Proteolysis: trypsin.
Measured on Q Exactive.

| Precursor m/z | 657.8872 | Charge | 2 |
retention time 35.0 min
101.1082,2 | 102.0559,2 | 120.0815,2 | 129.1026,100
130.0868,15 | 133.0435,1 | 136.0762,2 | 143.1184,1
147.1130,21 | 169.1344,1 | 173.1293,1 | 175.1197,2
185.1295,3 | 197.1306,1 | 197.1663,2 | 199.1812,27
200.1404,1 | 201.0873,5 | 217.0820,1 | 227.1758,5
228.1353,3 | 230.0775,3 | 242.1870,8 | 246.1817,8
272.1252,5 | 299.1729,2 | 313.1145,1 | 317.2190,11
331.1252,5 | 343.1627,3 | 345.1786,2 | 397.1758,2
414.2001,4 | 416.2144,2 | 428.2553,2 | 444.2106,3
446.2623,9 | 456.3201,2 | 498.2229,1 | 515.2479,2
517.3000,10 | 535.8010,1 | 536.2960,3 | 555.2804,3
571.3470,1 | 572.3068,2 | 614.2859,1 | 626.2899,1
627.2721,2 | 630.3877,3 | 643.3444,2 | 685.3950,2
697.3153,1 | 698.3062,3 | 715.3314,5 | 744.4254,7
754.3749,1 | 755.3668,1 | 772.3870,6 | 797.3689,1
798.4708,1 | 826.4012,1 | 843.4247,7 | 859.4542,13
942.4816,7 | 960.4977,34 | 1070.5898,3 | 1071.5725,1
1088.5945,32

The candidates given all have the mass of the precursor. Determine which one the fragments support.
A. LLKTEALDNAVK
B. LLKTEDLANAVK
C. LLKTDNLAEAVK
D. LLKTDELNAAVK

The answer is C. Series b and y, matched ions: 8 for A, 8 for B, 15 for C and 10 for D.

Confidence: 99%
Peaks accounted for:
- immonium K, 101.11
- immonium E, 102.06
- y1-H2O, 129.10
- y1-NH3, 130.09
- y1, 147.11
- int. LA, 185.13
- a2, 199.18
- int. NL-CO, 200.14
- int. AE, 201.09
- int. TD, 217.08
- b2, 227.18
- int. NL, 228.14
- int. DN, 230.08
- int. LK, 242.19
- y2, 246.18
- int. AEA, 272.13
- int. NLA, 299.17
- int. TDN-H2O, 313.11
- y3, 317.22
- int. TDN, 331.13
- int. DNL, 343.16
- int. KTD, 345.18
- int. DNLA, 414.20
- y4-H2O, 428.26
- int. TDNL, 444.21
- y4, 446.26
- b4, 456.32
- y5, 517.30
- y10-H2O++, 535.80
- b5, 571.35
- y6, 630.39
- b6, 685.40
- y7, 744.43
- b7, 798.47
- y8, 859.45
- y9-H2O, 942.48
- y9, 960.50
- y10-H2O, 1070.59
- y10-NH3, 1071.57
- y10, 1088.59